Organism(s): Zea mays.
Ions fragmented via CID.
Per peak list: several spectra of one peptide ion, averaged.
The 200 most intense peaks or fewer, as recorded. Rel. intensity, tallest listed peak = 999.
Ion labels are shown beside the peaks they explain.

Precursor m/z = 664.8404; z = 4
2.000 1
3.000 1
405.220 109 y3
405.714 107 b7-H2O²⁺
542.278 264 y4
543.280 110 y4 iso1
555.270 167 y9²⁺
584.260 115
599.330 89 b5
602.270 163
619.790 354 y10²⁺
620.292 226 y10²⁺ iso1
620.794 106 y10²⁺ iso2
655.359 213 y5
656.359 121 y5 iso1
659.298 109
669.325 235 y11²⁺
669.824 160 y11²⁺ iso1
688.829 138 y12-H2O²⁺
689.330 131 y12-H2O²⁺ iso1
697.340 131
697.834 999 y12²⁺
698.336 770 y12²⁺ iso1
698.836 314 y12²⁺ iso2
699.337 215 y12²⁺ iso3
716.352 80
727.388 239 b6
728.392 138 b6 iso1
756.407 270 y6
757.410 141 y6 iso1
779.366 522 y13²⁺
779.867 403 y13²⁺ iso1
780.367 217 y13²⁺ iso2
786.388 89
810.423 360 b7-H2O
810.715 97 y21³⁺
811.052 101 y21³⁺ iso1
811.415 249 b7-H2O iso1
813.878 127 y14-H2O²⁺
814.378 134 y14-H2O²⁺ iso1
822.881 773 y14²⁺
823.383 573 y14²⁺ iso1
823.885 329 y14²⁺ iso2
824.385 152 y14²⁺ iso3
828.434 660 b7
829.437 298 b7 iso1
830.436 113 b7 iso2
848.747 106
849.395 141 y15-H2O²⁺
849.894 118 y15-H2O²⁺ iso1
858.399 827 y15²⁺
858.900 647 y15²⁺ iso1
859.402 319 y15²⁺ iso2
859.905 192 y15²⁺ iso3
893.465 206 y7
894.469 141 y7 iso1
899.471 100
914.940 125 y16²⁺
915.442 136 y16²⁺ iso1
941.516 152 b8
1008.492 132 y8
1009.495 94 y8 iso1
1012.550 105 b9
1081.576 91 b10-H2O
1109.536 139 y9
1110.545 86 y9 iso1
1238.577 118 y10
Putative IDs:
#1 ILKDEQTLASYGVETDHTIHMVR 99%
Mods: none
Elemental formula: C115H186N32O38S
Order taken from the database: K3-E5, M21-R23